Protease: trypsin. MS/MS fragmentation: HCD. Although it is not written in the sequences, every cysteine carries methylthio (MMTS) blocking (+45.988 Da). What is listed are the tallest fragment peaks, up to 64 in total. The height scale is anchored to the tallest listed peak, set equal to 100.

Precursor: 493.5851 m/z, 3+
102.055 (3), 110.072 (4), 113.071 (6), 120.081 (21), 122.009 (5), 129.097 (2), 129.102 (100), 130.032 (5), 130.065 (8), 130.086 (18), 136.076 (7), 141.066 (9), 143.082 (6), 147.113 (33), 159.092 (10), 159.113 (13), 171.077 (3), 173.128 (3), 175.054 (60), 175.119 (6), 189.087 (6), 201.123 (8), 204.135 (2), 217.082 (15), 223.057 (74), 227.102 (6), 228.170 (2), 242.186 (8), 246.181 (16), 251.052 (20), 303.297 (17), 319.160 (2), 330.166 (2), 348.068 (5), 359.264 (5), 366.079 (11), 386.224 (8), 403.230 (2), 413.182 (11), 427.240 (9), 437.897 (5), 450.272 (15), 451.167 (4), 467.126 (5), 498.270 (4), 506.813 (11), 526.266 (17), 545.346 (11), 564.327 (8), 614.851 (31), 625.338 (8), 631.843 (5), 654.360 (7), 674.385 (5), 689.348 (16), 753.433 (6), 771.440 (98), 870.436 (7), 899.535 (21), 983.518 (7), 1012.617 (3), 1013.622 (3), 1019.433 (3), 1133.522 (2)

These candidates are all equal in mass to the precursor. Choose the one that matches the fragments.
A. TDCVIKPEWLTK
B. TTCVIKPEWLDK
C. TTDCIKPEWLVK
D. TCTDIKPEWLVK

TCTDIKPEWLVK, choice D.

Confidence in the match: 0.99
What each peak is:
129.10	y1-H2O
771.44	y6
223.06	a2
147.11	y1
614.85	y10++
899.54	y7
251.05	b2
130.09	y1-NH3
526.27	internal PEWL
689.35	y11++
246.18	y2
217.08	internal TD
450.27	y7++
545.35	y4
366.08	internal CTD
506.81	y8++
413.18	internal PEW
159.09	imm(W)
564.33	y9++
242.19	internal IK
625.34	internal PEWLV
386.22	y6++
753.43	y6-H2O
227.10	internal PE
189.09	internal TD-CO
348.07	internal CTD-H2O
359.26	y3
467.13	b4
674.39	y5
1013.62	y8 M+1
1012.62	y8
102.06	imm(E)
228.17	y2-H2O
330.17	internal TDI